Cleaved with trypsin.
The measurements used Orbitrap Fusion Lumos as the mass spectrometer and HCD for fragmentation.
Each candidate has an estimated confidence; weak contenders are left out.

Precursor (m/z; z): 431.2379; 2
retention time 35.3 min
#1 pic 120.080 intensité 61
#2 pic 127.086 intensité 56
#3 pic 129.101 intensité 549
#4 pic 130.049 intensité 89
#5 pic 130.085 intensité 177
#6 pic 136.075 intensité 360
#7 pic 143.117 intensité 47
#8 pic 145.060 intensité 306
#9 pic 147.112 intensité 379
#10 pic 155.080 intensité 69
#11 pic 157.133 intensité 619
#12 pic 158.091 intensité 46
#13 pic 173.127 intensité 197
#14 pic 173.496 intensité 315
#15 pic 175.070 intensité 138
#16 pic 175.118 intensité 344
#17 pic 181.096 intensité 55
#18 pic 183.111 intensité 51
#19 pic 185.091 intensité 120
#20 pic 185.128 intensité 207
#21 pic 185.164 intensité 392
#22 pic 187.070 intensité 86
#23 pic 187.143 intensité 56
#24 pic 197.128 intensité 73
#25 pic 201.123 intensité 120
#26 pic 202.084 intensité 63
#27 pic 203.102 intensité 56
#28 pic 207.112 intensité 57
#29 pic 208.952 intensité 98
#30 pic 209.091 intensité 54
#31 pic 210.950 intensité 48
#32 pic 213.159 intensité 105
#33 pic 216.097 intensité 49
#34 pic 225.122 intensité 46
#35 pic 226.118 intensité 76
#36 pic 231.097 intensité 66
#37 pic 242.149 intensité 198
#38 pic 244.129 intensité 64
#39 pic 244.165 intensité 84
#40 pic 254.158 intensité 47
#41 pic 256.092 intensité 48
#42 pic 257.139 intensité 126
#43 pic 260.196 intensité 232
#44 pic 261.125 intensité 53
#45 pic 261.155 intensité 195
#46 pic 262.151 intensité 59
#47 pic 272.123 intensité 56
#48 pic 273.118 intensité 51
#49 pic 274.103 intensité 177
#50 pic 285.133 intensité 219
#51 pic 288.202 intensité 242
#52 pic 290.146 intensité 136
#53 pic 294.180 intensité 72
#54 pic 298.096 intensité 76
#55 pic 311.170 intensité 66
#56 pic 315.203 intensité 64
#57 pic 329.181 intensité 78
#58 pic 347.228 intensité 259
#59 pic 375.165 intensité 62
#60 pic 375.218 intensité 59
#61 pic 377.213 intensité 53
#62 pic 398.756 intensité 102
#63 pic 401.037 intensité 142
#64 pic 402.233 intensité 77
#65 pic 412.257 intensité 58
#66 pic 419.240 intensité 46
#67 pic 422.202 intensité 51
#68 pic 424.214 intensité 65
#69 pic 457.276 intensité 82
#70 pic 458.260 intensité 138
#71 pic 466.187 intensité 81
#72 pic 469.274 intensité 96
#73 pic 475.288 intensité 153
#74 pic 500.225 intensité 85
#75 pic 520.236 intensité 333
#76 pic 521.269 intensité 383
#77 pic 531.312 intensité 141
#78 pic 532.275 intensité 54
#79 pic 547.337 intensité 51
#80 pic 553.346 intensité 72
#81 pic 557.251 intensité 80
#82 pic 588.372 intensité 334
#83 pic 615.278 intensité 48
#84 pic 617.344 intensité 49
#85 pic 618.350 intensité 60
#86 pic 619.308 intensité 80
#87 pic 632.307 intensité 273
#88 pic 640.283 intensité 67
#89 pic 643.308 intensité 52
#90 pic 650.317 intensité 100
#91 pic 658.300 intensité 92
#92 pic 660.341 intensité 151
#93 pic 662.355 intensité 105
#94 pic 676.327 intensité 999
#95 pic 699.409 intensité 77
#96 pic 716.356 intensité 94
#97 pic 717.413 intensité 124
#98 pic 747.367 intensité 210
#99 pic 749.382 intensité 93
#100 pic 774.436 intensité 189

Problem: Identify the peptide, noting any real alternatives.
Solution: SGEIQSLK
Probability correct: 99%

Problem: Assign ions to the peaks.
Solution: y1 147.11, y2 260.20, y3 347.23, y4 475.29, y5 588.37, y6 717.41, y7 774.44, b2 145.06, b3 274.10, y1-H2O 129.10, y1-NH3 130.09, y4-H2O 457.28, y4-NH3 458.26, y6-H2O 699.41, b3-H2O 256.09
Probable co-eluting peptide: ALGVTEDR (2+, m/z 430.73): y1 175.12, b2 185.13, b3 242.15, y2 290.15, y4 520.24, y5 619.31, y6 676.33